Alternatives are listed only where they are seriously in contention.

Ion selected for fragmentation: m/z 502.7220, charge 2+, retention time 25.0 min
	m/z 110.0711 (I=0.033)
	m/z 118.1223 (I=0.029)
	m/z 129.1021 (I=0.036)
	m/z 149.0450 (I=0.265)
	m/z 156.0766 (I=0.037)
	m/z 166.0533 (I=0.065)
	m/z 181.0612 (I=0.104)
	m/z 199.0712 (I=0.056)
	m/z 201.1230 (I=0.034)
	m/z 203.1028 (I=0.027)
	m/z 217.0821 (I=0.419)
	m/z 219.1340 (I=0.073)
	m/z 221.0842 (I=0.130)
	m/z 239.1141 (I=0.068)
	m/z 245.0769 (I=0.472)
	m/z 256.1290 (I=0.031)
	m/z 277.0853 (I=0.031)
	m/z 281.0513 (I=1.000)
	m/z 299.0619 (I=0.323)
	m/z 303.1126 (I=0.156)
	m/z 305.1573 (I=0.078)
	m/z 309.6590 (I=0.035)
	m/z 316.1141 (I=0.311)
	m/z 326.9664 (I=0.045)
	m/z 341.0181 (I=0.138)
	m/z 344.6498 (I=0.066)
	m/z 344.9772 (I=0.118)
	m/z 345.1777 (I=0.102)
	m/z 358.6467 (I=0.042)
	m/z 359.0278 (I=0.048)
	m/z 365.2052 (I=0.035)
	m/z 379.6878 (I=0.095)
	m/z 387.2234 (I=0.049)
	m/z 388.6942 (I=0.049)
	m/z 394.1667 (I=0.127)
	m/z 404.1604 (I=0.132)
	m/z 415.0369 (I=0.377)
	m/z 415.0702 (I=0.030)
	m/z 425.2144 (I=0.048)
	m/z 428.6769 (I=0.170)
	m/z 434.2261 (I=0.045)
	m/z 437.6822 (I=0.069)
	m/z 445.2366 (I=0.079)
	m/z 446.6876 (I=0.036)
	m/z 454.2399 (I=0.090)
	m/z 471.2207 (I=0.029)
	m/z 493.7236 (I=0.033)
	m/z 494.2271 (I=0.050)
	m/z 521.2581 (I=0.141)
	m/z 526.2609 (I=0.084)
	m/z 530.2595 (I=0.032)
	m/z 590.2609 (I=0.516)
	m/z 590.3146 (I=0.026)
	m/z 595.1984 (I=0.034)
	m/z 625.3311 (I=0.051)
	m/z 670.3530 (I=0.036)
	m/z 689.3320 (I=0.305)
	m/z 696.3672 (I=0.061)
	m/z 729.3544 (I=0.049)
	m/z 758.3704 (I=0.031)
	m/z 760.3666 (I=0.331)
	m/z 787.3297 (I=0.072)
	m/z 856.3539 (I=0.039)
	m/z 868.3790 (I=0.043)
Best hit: DEAVSVTHM(ox)
Confidence: 99%
Next best: none
Formula: C40H65N11O17S
Monoisotopic mass: 1003.4281 Da
Precursor error: +1.4 ppm
Share of listed intensity explained: 40%
Bond coverage: 6 of 8
Neutral mass: 1003.429 Da
Peak identities: 110.0711 -> imm H | 166.0533 -> y1 | 217.0821 -> a2 | 239.1141 -> y2-CH4SO | 245.0769 -> b2 | 303.1126 -> y2 | 316.1141 -> b3 | 387.2234 -> int(VSVT) | 404.1604 -> y3 | 425.2144 -> int(SVTH) | 526.2609 -> y5-CH4SO | 590.2609 -> y5 | 625.3311 -> y6-CH4SO | 689.3320 -> y6 | 696.3672 -> y7-CH4SO | 760.3666 -> y7

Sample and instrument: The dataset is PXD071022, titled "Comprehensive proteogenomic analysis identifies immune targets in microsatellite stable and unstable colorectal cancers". Sample: Homo sapiens. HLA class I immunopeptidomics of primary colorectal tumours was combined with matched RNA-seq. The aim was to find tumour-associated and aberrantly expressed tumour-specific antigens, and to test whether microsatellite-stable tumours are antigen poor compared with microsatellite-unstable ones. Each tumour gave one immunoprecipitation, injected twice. Sample details: material: primary tumor tissue (large intestine); clinical group: colorectal adenocarcinoma; extract: HLA class I peptides (W6/32 immunoprecipitation). No protease step here; the peptides were measured undigested. The experiment used Orbitrap Ascend as its mass spectrometer.